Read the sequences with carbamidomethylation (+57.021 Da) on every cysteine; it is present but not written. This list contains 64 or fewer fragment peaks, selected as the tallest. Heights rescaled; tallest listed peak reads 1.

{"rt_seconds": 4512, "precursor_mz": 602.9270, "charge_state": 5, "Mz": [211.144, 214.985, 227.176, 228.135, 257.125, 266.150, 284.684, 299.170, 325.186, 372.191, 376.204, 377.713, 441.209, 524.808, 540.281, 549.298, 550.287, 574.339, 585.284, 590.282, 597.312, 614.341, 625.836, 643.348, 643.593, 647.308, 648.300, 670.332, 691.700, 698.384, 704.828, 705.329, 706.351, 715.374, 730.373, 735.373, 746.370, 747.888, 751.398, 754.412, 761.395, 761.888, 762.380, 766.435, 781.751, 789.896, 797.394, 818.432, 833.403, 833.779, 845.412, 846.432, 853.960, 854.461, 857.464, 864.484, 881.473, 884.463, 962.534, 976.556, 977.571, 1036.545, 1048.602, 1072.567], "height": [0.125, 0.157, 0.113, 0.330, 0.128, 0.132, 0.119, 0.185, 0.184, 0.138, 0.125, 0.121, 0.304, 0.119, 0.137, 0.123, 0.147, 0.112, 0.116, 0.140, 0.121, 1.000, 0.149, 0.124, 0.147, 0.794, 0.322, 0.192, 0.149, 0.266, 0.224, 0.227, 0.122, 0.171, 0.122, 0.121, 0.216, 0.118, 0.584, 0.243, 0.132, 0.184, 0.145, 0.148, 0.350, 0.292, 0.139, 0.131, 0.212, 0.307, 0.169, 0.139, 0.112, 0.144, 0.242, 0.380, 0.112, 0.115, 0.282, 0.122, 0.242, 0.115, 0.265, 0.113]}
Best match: AALNAAGVSLAHDLKGDGMAVAILHPGWVR
Est. probability: 90%
Competing matches: none found
Calculated monoisotopic mass: 3009.5971 Da | Share of listed intensity explained: 37% | Bond coverage: 11 of 29 | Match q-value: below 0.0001 | Taxon: Ectocarpus siliculosus | Observed mass: 3009.599 Da
Peak identities:
- internal AGV, 228.135
- internal NAA, 257.125
- internal ALN, 299.170
- y6^2, 376.204
- y9^2, 524.808
- y10^2, 574.339
- y5-17, 597.312
- y5, 614.341
- y6, 751.398
- y22^3, 781.751
- y24^3, 833.779
- y16^2, 853.960
- y16^2 iso1, 854.461
- y25^3, 857.464
- y7, 864.484
- y8, 977.571
- y19^2, 1036.545
- y9, 1048.602

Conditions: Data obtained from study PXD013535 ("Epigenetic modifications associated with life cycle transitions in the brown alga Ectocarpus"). Taxonomy: Ectocarpus siliculosus. Conditions of this sample: strain: Ec32; material: histones from isolated nuclei; extract: acid-extracted histones, SDS-PAGE gel band, protease digest. Digestion enzyme: trypsin. Peptides were fragmented with HCD and the spectra were recorded on Q Exactive HF-X.